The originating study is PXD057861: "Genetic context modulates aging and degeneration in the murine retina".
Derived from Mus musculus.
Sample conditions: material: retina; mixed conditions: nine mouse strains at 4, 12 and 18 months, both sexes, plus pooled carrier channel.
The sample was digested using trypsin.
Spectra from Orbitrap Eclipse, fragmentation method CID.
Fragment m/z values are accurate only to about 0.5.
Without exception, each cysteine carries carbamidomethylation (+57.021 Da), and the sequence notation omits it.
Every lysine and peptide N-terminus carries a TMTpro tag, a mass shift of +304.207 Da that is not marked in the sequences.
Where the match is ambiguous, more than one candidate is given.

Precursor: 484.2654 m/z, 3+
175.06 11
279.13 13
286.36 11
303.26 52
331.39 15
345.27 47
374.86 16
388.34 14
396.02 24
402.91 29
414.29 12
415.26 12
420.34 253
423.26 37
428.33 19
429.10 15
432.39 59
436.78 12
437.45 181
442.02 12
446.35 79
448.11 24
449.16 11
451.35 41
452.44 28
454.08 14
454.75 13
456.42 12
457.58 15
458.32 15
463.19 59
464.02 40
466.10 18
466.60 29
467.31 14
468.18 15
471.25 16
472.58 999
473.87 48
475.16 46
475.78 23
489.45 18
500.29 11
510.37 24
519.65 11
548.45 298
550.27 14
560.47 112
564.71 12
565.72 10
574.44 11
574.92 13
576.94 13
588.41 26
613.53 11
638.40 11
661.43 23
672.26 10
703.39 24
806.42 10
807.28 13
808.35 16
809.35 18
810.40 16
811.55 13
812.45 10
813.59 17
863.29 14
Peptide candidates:
#1 GIIDSTAGEQR (0.99)
Modifications: only the fixed ones
Bonds covered: 6 of 10
Protein: Plasma membrane calcium-transporting ATPase 4 (Atp2b4, Q6Q477)
Organism: Mus musculus
Residues the ladder does not order: G1-I3, A7-G8, Q10-R11
Fragment matches: b7-18^2+ 472.58 | b6-18^2+ 437.45 | y5 or a3 560.47 | b6^2+ 446.35 | y2 303.26 | y8-18^2+ 423.26 | b3 588.41 | b8^2+ 510.37 | b4 703.39 | b5^2+ 396.02 | y6 661.43